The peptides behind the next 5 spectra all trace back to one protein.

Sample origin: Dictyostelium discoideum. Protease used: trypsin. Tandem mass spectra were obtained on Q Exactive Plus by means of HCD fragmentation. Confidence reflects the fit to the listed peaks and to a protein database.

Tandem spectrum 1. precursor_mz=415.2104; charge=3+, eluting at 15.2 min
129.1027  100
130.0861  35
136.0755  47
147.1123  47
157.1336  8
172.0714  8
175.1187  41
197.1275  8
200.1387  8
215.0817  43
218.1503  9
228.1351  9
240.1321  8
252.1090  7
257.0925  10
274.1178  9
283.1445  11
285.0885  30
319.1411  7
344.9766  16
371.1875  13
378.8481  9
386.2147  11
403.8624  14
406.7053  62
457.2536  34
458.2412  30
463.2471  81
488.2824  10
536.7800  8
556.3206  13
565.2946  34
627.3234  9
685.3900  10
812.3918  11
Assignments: 147.11 (y1), 627.32 (y5), 371.19 (y6^2+), 812.39 (y7), 406.71 (y7^2+), 463.25 (y8^2+), 536.78 (y9^2+), 565.29 (y10^2+), 172.07 (b2), 319.14 (b3), 129.10 (y1-18), 130.09 (y1-17)
Top hit: NGFLANHQNTK - 99%

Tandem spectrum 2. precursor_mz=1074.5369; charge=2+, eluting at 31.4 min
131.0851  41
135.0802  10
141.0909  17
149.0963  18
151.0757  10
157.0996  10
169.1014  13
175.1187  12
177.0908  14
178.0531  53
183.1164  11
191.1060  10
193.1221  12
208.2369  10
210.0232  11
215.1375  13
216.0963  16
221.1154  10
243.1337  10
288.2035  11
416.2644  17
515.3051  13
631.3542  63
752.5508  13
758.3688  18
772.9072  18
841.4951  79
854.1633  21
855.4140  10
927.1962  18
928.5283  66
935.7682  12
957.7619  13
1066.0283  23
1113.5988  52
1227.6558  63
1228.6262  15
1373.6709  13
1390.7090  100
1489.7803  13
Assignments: 175.12 (y1), 288.20 (y2), 416.26 (y3), 631.35 (y5), 841.50 (y7), 928.53 (y8), 1113.60 (y10), 1227.66 (y11), 1390.71 (y12), 1489.78 (y13), 243.13 (b2), 758.37 (b7), 1373.67 (y12-17), 215.14 (a2), 1066.03 (precursor-17^2+), 216.10 (int NT)
Top hit: IENTSNVYNGQSPISQQIR - 99%

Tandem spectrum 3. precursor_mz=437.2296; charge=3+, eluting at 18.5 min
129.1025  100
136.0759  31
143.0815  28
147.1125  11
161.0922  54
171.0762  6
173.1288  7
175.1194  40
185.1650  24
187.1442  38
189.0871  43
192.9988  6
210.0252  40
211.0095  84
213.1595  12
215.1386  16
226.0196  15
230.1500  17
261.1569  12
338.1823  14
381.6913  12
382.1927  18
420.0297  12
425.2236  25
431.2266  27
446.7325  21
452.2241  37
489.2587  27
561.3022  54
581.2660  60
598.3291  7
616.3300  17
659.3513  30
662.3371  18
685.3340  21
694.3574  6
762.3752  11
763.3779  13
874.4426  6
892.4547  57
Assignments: 175.12 (y1), 338.18 (y2), 452.22 (y3), 581.27 (y4), 694.36 (y5), 892.45 (y7), 446.73 (y7^2+), 561.30 (y9^2+), 189.09 (b2), 616.33 (b6), 874.44 (y7-18), 171.08 (b2-18), 161.09 (a2), 431.23 (precursor-18^3+), 187.14 (int TI-28), 215.14 (int TI), 230.15 (int TK), 136.08 (imm(Y))
Top hit: STTKPTIENYR - 99%

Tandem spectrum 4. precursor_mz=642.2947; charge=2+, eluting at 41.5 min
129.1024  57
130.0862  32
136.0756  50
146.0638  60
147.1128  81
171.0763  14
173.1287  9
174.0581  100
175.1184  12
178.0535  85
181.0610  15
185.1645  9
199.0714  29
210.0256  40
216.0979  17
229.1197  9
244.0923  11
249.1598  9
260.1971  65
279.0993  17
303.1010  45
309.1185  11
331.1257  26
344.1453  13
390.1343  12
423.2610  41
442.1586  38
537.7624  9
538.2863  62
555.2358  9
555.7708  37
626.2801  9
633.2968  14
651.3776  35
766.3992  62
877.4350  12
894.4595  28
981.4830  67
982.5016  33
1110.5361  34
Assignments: 147.11 (y1), 260.20 (y2), 423.26 (y3), 538.29 (y4), 651.38 (y5), 766.40 (y6), 894.46 (y7), 981.48 (y8), 1110.54 (y9), 555.77 (y9^2+), 174.06 (b1), 303.10 (b2), 390.13 (b3), 129.10 (y1-18), 130.09 (y1-17), 877.44 (y7-17), 146.06 (a1), 633.30 (precursor-18^2+), 216.10 (int SQ), 229.12 (int DI), 244.09 (int QD), 279.10 (int DY), 331.13 (int SQD), 344.15 (int DID), 136.08 (imm(Y))
Top hit: [Acetyl]-MESQDIDYLK - 99%

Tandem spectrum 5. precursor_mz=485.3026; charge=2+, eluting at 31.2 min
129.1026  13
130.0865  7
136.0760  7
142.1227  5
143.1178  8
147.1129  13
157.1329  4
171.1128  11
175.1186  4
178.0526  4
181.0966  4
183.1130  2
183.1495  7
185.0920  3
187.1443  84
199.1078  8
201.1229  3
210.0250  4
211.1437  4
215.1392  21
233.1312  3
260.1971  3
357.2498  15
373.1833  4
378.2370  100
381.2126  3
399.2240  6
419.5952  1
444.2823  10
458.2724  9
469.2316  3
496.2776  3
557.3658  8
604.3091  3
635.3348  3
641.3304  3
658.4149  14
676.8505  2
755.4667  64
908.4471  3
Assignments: 147.11 (y1), 260.20 (y2), 357.25 (y3), 444.28 (y4), 557.37 (y5), 658.41 (y6), 755.47 (y7), 378.24 (y7^2+), 215.14 (b2), 129.10 (y1-18), 130.09 (y1-17), 187.14 (a2), 171.11 (int PT-28), 181.10 (int PT-18), 183.11 (int IS-18), 183.15 (int IP-28), 185.09 (int SP), 199.11 (int PT), 201.12 (int IS), 211.14 (int IP), 399.22 (int PTIS), 496.28 (int PTISP)
Top hit: TIPTISPIK - 99%

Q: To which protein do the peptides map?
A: WD40-like domain-containing protein (DDB_G0289701, Q54H52).